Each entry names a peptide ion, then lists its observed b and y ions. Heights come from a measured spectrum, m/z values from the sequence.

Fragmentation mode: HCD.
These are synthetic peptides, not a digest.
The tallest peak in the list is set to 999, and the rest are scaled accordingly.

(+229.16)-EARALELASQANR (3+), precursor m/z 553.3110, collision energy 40
175.119, int 999 = y1 / 288.148, int 20 = y5 2+ / 289.162, int 110 = y2 / 293.679, int 579 = b3 2+ / 329.198, int 120 = b4 2+ / 359.213, int 310 = b1 /
360.199, int 250 = y3 / 385.740, int 120 = b5 2+ / 430.250, int 170 = b2 / 450.261, int 799 = b6 2+ / 488.258, int 190 = y4 / 506.803, int 460 = b7 2+ /
542.322, int 619 = b8 2+ / 575.290, int 699 = y5 / 585.838, int 509 = b9 2+ / 586.351, int 280 = b3 / 614.841, int 30 = y11 2+ / 646.327, int 879 = y6 /
649.867, int 519 = b10 2+ / 650.360, int 909 = y12 2+ / 657.388, int 10 = b4 / 685.385, int 170 = b11 2+ / 742.407, int 330 = b12 2+ / 759.411, int 659 = y7 /
770.472, int 20 = b5 / 888.453, int 360 = y8 / 899.515, int 90 = b6 / 1001.537, int 180 = y9 / 1012.599, int 50 = b7 / 1072.575, int 230 = y10 /
1083.636, int 50 = b8 / 1170.668, int 70 = b9 / 1298.727, int 20 = b10 / 1299.713, int 10 = y12

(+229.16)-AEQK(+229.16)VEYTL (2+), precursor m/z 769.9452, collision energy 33
233.150, int 40 = y2 / 301.207, int 130 = b1 / 430.250, int 150 = b2 / 458.287, int 170 = b4 2+ / 507.821, int 260 = b5 2+ / 572.342, int 999 = b6 2+ /
653.874, int 739 = b7 2+ / 704.398, int 659 = b8 2+ / 915.566, int 20 = b4 / 981.582, int 40 = y6 / 1014.635, int 20 = b5 / 1109.640, int 50 = y7 /
1143.677, int 30 = b6 / 1238.683, int 50 = y8

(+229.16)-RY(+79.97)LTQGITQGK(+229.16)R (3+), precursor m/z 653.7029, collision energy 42
175.119, int 999 = y1 / 295.203, int 120 = y3 2+ / 315.154, int 80 = b2 2+ / 359.232, int 160 = y4 2+ / 371.696, int 50 = b3 2+ / 386.271, int 240 = b1 /
409.756, int 240 = y5 2+ / 422.220, int 100 = b4 2+ / 466.298, int 70 = y6 2+ / 486.249, int 310 = b5 2+ / 494.809, int 230 = y7 2+ / 514.760, int 490 = b6 2+ /
558.838, int 140 = y8 2+ / 571.302, int 160 = b7 2+ / 589.398, int 100 = y3 / 609.362, int 280 = y9 2+ / 621.826, int 70 = b8 2+ / 629.301, int 120 = b2 /
665.904, int 120 = y10 2+ / 742.385, int 60 = b3 / 787.419, int 130 = y11 2+ / 818.505, int 250 = y5 / 892.995, int 470 = b11 2+ / 988.610, int 80 = y7 /
1028.513, int 140 = b6 / 1141.597, int 70 = b7

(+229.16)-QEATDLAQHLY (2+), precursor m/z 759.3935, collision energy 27
295.165, int 20 = y2 / 358.229, int 20 = b1 / 432.224, int 170 = y3 / 487.271, int 30 = b2 / 558.308, int 20 = b3 / 560.283, int 30 = y4 /
612.315, int 999 = b9 2+ / 631.320, int 20 = y5 / 659.356, int 20 = b4 / 668.857, int 739 = b10 2+ / 744.404, int 60 = y6 / 774.383, int 260 = b5 /
887.467, int 130 = b6 / 958.504, int 240 = b7 / 1086.563, int 669 = b8 / 1223.622, int 20 = b9

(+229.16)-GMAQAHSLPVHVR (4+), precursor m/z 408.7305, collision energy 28
175.119, int 200 = y1 / 206.127, int 400 = y3 2+ / 274.187, int 470 = y2 / 287.192, int 30 = b1 / 304.187, int 310 = y5 2+ / 315.519, int 240 = y8 3+ /
339.198, int 60 = y9 3+ / 360.729, int 30 = y6 2+ / 411.246, int 999 = y3 / 413.216, int 200 = b6 2+ / 418.232, int 240 = b2 / 456.732, int 579 = b7 2+ /
472.775, int 180 = y8 2+ / 489.269, int 390 = b3 / 508.293, int 70 = y9 2+ / 510.315, int 150 = y4 / 513.274, int 629 = b8 2+ / 561.800, int 90 = b9 2+ /
607.367, int 430 = y5 / 607.841, int 20 = y11 2+ / 611.334, int 130 = b10 2+ / 617.328, int 290 = b4 / 688.365, int 230 = b5 / 720.452, int 90 = y6 /
807.484, int 170 = y7 / 825.424, int 10 = b6 / 1025.540, int 10 = b8